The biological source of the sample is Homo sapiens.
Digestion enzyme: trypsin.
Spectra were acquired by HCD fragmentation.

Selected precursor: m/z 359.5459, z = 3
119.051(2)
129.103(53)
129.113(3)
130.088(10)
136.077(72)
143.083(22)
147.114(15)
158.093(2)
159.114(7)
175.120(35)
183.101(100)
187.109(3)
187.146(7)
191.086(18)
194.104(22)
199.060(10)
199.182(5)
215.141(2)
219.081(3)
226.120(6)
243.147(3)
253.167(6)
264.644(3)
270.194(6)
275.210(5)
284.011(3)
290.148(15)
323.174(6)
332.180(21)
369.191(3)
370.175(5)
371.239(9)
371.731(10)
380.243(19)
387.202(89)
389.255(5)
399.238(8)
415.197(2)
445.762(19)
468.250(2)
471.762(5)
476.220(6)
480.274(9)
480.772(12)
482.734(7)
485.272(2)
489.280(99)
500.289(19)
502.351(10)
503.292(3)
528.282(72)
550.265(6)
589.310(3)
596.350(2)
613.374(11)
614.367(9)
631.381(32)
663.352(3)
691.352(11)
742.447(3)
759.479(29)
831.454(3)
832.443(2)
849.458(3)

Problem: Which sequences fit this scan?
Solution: VSMKELNKK
Certainty: 99%

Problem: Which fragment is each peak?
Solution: {"y8²⁺": 489.280, "y1-H2O": 129.103, "y5": 631.381, "y6": 759.479, "y6²⁺": 380.243, "y7²⁺": 445.762, "y1": 147.114, "y5-H2O": 613.374, "y6-NH3²⁺": 371.731, "y1-NH3": 130.088, "y8-H2O²⁺": 480.274, "y6-H2O²⁺": 371.239, "a2": 159.114, "internal SMKE": 476.220, "y2": 275.210, "y3": 389.255, "b2": 187.109, "y6-NH3": 742.447}

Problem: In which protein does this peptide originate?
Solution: Protein delta homolog 1 (DLK1, P80370), residues 287 to 295.